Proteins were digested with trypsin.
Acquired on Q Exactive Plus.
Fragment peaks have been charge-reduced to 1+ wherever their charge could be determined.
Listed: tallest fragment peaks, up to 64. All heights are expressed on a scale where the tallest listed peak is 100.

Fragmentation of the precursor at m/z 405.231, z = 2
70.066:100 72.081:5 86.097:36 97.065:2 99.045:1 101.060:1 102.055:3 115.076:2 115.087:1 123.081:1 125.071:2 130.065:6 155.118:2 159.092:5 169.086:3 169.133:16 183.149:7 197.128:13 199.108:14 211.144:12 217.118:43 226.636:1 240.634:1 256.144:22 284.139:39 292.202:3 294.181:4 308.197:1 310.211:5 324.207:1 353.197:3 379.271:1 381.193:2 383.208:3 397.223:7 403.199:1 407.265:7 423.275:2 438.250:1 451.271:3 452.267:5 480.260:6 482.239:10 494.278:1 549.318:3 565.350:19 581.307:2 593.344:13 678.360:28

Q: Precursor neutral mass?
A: Using (m/z − 1.00728) × 2, the mass is 808.447 Da.

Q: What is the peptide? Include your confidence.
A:
  LPVPWPT - 0.90

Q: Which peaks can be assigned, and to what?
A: 70.066 [immonium P] | 217.118 [y2] | 284.139 [int. PW] | 86.097 [immonium L/I] | 678.360 [y6-H2O] | 256.144 [int. PW-CO] | 565.350 [a5] | 169.133 [int. PV-CO] | 199.108 [y2-H2O] | 197.128 [int. PV] | 593.344 [b5] | 211.144 [b2] | 482.239 [y4-H2O] | 183.149 [a2] | 407.265 [b4] | 480.260 [int. PVPW] | 159.092 [immonium W] | 310.211 [b3] | 72.081 [immonium V] | 294.181 [int. PVP] | 292.202 [b3-H2O] | 383.208 [int. VPW] | 102.055 [y1-H2O] | 381.193 [int. PWP] | 581.307 [y5-H2O] | 379.271 [a4] | 403.199 [y3]

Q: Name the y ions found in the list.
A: y2 and y3.

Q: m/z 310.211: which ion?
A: The signal at m/z 310.211 corresponds to b3, namely the first 3 residues (LPV), charge 1+.

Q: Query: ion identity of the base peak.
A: The peak at m/z 70.066 belongs to immonium P, i.e. the immonium ion of proline.

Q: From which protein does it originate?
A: Green fluorescent protein (GFP, P42212, Aequorea victoria), residues 53 to 59.